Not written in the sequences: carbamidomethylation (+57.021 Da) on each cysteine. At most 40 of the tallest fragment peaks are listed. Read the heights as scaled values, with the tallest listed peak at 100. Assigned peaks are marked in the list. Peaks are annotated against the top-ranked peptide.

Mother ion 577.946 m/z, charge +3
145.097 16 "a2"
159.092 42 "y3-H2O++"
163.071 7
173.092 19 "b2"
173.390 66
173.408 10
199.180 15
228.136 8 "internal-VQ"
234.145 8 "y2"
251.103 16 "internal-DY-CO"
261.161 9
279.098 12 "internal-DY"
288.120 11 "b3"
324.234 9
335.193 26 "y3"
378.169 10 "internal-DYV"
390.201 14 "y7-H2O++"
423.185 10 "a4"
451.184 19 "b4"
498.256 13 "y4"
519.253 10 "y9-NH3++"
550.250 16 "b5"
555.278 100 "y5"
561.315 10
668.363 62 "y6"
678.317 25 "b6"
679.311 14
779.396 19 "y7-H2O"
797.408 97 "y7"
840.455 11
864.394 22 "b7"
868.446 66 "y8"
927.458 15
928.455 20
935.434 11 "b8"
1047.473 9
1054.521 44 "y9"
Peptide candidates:
  ATDYVQWAELGYTSK	0.99
Mods: none | Molecular formula: C79H114N18O26 | Share of listed intensity explained: 78% | Bond coverage: 12 of 14 | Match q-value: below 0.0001 | Specificity: one end was not made by the enzyme | Order taken from the database: A1-T2, S14-K15

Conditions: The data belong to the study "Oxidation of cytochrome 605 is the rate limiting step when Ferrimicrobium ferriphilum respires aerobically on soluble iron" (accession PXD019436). In terms of species, the sample is from Ferrimicrobium acidiphilum DSM 19497. Sample details: run type: fraction series; strain: DSM 19497; material: cells; fraction: basic reverse phase fraction 10. The protease used was trypsin. Acquisition: HCD on Orbitrap Fusion.